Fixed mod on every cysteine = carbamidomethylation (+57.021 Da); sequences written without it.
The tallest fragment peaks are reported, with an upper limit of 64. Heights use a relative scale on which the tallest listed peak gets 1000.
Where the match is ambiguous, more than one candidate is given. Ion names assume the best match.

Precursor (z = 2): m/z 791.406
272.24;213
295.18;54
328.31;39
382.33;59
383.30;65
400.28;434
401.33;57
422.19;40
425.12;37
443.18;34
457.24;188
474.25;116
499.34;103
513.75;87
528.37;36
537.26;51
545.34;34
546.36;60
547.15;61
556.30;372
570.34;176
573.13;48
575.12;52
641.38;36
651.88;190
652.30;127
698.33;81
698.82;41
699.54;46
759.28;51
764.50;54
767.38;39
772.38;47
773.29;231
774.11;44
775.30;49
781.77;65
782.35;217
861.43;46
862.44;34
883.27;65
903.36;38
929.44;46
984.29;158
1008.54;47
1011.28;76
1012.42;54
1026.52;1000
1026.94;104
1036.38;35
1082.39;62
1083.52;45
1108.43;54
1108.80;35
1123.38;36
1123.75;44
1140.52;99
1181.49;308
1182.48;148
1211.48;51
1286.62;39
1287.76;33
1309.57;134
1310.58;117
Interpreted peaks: 474.25: y4+; 929.44: y9+; 1026.52: y10+ +P; 513.75: y10++; 328.31: b3+ +DVI; 457.24: b4+ +E; 556.30: b5+ +V; 1008.54: y10-H2O+; 528.37: a5+; 782.35: prec-H2O++
Match: DVIEVPPDAATPTTR
Probability correct: 90%
Modifications: none
Matched intensity: 32%
Bonds covered: 5 of 14
Stretches of unproven order: D1-I3, P7-T11, P12-R15

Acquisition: Sample species: Prymnesium parvum. Conditions of this sample: strain: 12B1; material: lyophilized cell pellet; extract: tryptic peptides (urea/SDS lysate). Proteins were digested with trypsin. For these measurements the instrument was Orbitrap Fusion and fragmentation was done by CID. Expect fragment mass errors of up to 0.5 m/z.